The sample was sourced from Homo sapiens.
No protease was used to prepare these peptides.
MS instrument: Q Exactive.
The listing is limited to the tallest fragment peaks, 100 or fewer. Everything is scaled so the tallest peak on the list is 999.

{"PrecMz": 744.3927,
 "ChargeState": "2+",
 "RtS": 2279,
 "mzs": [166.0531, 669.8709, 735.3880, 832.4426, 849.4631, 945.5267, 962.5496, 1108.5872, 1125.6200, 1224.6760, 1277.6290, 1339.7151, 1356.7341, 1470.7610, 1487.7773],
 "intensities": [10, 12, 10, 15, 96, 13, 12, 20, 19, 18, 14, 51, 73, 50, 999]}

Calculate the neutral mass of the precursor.
The expression (m/z − 1.00728) × 2 evaluates to 1486.771 Da.

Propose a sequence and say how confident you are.
1. LPRRPNDIYVNM: 99%

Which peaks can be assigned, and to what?
precursor at 1487.7773, b7 at 849.4631, b9-NH3 at 1108.5872, b9 at 1125.6200, b10 at 1224.6760, b7-NH3 at 832.4426, y10 at 1277.6290, b8-NH3 at 945.5267, b11++ at 669.8709, b8 at 962.5496, precursor-H2O++ at 735.3880

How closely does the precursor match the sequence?
m/z calculated: 744.3930. Resulting error: -0.4 ppm.

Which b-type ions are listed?
b7, b8, b9, b10 and b11.